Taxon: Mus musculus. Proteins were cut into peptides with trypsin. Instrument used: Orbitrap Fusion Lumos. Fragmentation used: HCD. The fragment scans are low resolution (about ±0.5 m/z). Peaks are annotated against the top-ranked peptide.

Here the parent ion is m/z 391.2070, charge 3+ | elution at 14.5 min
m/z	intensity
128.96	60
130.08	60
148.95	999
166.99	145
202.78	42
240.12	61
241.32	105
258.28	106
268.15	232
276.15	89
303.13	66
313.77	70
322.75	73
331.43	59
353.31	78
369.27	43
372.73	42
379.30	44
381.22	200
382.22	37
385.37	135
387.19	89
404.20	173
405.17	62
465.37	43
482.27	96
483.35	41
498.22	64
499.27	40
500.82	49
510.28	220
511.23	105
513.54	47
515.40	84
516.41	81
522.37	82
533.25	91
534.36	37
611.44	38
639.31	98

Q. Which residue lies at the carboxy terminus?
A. That is lysine (K).

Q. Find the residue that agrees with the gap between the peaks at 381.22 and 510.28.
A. Gap: 129.06 | Match: glutamate (E) | Residue mass: 129.04

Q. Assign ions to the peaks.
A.
* 303.13 = y2
* 404.20 = y3
* 533.25 = y4
* 268.15 = b2
* 381.22 = b3
* 510.28 = b4
* 639.31 = b5
* 258.28 = y4-H2O^2
* 240.12 = a2
* 353.31 = a3
* 387.19 = y3-NH3 or y6-H2O^2
* 382.22 = b3 iso1
* 405.17 = y3 iso1
* 534.36 = y4 iso1

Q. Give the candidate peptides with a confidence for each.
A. (pyro)-QRLEEETRK
Confidence: 99%
Alternatives: none in contention